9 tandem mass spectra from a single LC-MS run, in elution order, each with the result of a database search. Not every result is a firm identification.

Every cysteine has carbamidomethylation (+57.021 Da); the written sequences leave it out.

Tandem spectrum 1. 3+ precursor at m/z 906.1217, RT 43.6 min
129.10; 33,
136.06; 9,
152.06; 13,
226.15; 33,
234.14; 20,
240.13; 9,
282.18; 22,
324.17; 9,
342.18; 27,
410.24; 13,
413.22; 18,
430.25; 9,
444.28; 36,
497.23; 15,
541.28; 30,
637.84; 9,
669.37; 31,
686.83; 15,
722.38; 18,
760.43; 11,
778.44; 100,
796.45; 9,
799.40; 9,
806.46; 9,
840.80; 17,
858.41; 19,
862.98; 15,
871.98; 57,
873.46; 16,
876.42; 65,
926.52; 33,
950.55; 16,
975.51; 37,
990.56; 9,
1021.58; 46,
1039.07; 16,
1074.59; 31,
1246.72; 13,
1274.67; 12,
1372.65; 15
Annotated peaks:
234.14,y2 +SK
444.28,y4 +PL
876.42,y8
342.18,b3 +MPL
413.22,b4 +A
541.28,b5 +Q
669.37,b6 +K
950.55,b9 +PAL
1021.58,b10 +A
1246.72,b12 +PK
129.10,y1-H2O
778.44,y8-H3PO4
858.41,y8-H2O
1372.65,y13-H3PO4
686.83,y13-H3PO4++
799.40,y15-H3PO4++
975.51,y19-H3PO4++
324.17,b3-H2O
871.98,b17-H3PO4++
873.46,precursor-H3PO4+++
226.15,int(KP)
282.18,int(PLA)
410.24,int(PLAQ)
Interpretation: MPLAQKPALAPKPTSQT(+79.97)PPAS(+79.97)PLSK (leaning) or MPLAQKPALAPKPTS(+79.97)QTPPAS(+79.97)PLSK (doubtful) or MPLAQKPALAPKPT(+79.97)SQTPPAS(+79.97)PLSK (doubtful)
Precursor neutral mass: 2715.343 Da

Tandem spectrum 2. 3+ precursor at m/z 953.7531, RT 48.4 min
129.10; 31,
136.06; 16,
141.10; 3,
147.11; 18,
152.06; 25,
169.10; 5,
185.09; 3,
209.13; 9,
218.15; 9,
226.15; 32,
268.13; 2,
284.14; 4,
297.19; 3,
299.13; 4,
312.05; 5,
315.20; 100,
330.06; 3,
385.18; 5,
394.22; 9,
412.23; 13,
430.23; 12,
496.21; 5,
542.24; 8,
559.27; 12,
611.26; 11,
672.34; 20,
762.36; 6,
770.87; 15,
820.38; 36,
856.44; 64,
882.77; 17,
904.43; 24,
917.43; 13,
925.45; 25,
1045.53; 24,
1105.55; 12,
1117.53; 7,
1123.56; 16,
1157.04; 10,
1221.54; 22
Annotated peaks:
147.11,y1 +K
218.15,y2 +A
315.20,y3 +P
430.23,y4 +D
559.27,y5 +E
856.44,y8 +PSL
1221.54,y11 +PTS(+79.97)
226.15,b2 +KP
412.23,b3 +W
820.38,b6 +TCF
917.43,b7 +P
1045.53,b8 +K
129.10,y1-H2O
297.19,y3-H2O
542.24,y5-NH3
925.45,y9-H3PO4
1123.56,y11-H3PO4
209.13,b2-NH3
394.22,b3-H2O
770.87,b13-H3PO4++
141.10,int(PA-CO)
169.10,int(PA)
185.09,int(PS)
284.14,int(PW)
299.13,int(PSN)
385.18,int(PWT)
Interpretation: KPWTCFPKPSNS(+79.97)QPTS(+79.97)PSLEDPAK (tentative) or KPWTCFPKPS(+79.97)NSQPTS(+79.97)PSLEDPAK (tentative)
Precursor neutral mass: 2858.237 Da

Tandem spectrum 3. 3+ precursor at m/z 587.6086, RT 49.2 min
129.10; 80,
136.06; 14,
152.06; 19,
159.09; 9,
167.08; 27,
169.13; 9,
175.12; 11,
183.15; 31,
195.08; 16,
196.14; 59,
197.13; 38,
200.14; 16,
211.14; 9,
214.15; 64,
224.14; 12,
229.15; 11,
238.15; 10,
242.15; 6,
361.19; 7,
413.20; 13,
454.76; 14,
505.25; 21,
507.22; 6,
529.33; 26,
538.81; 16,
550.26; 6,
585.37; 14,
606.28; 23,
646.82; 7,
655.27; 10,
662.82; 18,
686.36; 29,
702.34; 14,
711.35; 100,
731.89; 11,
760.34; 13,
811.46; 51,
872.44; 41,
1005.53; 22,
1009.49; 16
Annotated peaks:
175.12,y1 +R
655.27,y10++
760.34,y12++ +PI
242.15,b2 +QI
686.36,y6-H3PO4
872.44,y7-H3PO4
1009.49,y8-H3PO4
505.25,y8-H3PO4++
606.28,y10-H3PO4++
662.82,y11-H3PO4++
711.35,y12-H3PO4++
224.14,b2-H2O
214.15,a2
183.15,int(IP-CO)
211.14,int(IP)
413.20,int(PISD)
550.26,int(PISDH)
159.09,imm(W)
Interpretation: QIPISDHWSQNLS(+79.97)R (tentative) or QIPISDHWS(+79.97)QNLSR (tentative)
Precursor neutral mass: 1759.804 Da

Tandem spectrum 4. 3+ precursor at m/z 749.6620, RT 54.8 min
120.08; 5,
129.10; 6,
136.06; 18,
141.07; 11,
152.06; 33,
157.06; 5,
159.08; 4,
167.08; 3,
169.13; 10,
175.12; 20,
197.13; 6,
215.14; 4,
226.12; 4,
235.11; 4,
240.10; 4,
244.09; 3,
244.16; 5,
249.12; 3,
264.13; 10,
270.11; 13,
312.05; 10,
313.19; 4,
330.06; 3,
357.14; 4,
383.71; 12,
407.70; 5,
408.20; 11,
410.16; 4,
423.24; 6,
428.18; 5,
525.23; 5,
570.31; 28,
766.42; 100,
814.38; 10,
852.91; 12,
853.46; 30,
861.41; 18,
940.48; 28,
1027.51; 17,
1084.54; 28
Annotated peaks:
175.12,y1 +R
423.24,y3 +TF
570.31,y4 +F
766.42,y6 +PV
383.71,y6++
853.46,y7 +S
940.48,y8 +S
1027.51,y9 +S
1084.54,y10 +G
861.41,y16++
159.08,b2 +GT
852.91,y16-NH3++
141.07,b2-H2O
270.11,b3-H2O
428.18,b5-H3PO4
525.23,b6-H3PO4
169.13,int(PV-CO)
197.13,int(PV)
226.12,int(PQ)
249.12,int(FT)
120.08,imm(F)
Interpretation: GTEAS(+79.97)PPQNNSGSSSPVFTFR (fairly confident)
Molecular formula: C92H140N27O37P; Share of listed intensity explained: 71%; Precursor neutral mass: 2245.964 Da

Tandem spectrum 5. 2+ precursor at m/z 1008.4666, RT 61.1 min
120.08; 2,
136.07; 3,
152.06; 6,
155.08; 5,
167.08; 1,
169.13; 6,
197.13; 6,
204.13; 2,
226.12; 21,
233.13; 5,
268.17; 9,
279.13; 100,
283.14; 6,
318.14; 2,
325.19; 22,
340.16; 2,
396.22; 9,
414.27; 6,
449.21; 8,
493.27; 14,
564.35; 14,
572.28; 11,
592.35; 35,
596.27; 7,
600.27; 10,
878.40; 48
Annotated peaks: none
Interpretation: unidentified
Precursor neutral mass: 2014.919 Da

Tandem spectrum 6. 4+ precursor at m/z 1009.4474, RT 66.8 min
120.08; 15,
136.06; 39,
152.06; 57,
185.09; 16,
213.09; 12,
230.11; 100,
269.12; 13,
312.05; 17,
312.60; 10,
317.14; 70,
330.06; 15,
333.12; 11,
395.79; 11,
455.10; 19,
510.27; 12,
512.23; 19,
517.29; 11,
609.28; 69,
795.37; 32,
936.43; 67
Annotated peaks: none
Interpretation: unidentified
Precursor neutral mass: 4033.760 Da

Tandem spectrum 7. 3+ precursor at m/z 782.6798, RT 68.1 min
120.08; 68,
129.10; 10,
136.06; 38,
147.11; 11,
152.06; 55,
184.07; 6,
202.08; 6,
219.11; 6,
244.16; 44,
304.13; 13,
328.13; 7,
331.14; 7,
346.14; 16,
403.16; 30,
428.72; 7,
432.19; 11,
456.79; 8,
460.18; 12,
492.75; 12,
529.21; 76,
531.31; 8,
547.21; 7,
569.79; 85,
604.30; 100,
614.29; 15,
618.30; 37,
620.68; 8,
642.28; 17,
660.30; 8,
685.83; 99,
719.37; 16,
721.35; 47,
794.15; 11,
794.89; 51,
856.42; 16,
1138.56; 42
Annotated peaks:
147.11,y1 +K
244.16,y2 +P
531.31,y5 +LSS
719.37,y7 +GM
856.42,y8 +H
428.72,y8++
492.75,y10++ +GA
1138.56,y12 +PG
569.79,y12++
346.14,b3 +(-17.03)-QSF
403.16,b4 +G
460.18,b5 +G
547.21,b6 +S
660.30,b7 +L
129.10,y1-H2O
604.30,y13-H3PO4++
685.83,y14-H3PO4++
721.35,y15-H3PO4++
794.89,y16-H3PO4++
328.13,b3-H2O
529.21,b6-H2O
642.28,b7-H2O
432.19,a5
219.11,int(FA)
120.08,imm(F)
Interpretation: (-17.03)-QSFGGSLFAYS(+79.97)PGGAHGMLSSPK (confident)
Molecular formula: C102H149N26O34PS; Share of listed intensity explained: 80%; Precursor neutral mass: 2345.018 Da

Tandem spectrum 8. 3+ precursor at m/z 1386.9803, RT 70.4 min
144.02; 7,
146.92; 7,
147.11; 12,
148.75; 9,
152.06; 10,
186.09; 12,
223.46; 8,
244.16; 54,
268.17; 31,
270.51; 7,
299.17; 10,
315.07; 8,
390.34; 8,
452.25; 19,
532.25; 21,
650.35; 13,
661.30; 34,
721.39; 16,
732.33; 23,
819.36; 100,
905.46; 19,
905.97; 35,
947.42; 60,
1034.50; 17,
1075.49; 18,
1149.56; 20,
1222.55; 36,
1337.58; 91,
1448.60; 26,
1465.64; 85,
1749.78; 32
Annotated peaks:
147.11,y1 +K
244.16,y2 +P
532.25,y4 +CQ
661.30,y5 +E
732.33,y6 +A
819.36,y7 +S
947.42,y8 +Q
1075.49,y9 +Q
1222.55,y10 +F
1337.58,y11 +D
1465.64,y12 +Q
1749.78,y15 +GQV
268.17,b3 +GPL
452.25,b5 +PS
650.35,b7 +PT
721.39,b8 +A
1149.56,b12
1448.60,y12-NH3
186.09,int(GQ)
299.17,int(LGQ)
Interpretation: GPLPSPTAGLEESSGQGPSS(+79.97)PVALLGQVQDFQQSAECQPK (tentative) or GPLPSPTAGLEESSGQGPS(+79.97)SPVALLGQVQDFQQSAECQPK (doubtful) or GPLPSPTAGLEESS(+79.97)GQGPSSPVALLGQVQDFQQSAECQPK (doubtful) or GPLPSPTAGLEES(+79.97)SGQGPSSPVALLGQVQDFQQSAECQPK (doubtful)
Precursor neutral mass: 4157.919 Da

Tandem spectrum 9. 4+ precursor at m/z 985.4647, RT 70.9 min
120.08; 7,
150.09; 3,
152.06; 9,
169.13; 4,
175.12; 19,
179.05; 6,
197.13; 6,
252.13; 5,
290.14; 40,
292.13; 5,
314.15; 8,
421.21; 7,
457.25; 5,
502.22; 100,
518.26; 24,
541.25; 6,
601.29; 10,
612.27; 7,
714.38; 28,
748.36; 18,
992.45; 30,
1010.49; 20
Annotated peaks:
175.12,y1 +R
290.14,y2 +D
502.22,y4 +PD
601.29,y5 +V
748.36,y6 +F
169.13,int(PV-CO)
197.13,int(PV)
421.21,int(PPPE)
518.26,int(PPPPE)
120.08,imm(F)
Interpretation: LFGTS(+79.97)PATEAAPPPPEPVPAAEGPATVQSVEDFVPDDR (doubtful) or LFGTSPATEAAPPPPEPVPAAEGPATVQS(+79.97)VEDFVPDDR (doubtful)
Precursor neutral mass: 3937.830 Da

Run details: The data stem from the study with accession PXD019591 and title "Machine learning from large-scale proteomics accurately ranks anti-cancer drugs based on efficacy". organism=Homo sapiens. The sample: material: cancer cell line. The proteins had been digested by trypsin. Mass spectrometer: Q Exactive Plus.